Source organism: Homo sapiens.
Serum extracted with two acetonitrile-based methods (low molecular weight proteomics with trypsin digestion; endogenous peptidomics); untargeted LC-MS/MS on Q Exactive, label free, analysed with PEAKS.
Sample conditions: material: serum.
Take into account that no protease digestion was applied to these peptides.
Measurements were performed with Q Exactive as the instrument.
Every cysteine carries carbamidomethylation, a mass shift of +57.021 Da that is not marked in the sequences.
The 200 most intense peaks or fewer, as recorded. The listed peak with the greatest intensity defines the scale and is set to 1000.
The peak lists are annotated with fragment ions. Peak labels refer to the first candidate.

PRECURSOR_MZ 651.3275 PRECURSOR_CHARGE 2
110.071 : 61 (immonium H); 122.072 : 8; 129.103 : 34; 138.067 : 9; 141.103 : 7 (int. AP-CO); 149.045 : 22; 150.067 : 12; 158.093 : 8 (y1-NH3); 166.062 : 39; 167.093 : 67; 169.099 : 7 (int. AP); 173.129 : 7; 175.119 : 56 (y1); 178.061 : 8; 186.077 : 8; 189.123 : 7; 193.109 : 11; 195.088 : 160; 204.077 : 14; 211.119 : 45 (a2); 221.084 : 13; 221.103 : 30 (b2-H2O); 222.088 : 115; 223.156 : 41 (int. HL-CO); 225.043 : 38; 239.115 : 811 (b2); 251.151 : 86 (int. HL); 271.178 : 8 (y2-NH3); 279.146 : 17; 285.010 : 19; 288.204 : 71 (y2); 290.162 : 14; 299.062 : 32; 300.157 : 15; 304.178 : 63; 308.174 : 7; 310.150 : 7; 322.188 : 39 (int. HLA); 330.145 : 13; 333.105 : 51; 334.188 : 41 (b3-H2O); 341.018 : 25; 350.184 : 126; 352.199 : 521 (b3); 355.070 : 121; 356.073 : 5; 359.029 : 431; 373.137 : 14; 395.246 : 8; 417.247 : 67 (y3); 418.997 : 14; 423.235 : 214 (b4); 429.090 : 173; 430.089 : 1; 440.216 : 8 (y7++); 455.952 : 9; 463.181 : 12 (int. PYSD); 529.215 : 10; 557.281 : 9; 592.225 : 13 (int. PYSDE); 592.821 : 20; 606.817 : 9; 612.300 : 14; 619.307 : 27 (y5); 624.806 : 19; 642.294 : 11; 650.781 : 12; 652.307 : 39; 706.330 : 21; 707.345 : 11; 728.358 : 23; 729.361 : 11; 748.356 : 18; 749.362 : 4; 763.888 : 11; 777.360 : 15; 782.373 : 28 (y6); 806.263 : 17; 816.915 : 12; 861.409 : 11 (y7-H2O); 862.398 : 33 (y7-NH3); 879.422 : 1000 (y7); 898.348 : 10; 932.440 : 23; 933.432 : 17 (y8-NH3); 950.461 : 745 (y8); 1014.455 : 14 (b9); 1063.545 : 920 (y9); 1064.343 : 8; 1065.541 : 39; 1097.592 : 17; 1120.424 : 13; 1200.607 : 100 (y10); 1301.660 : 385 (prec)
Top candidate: THLAPYSDELR, strong
Modifications: none
Theoretical neutral mass: 1300.6412 Da
Share of listed intensity explained: 72%
Backbone bonds with an ion: 9 of 10
Neutral mass: 1300.640 Da
Stretches of unproven order: S7-D8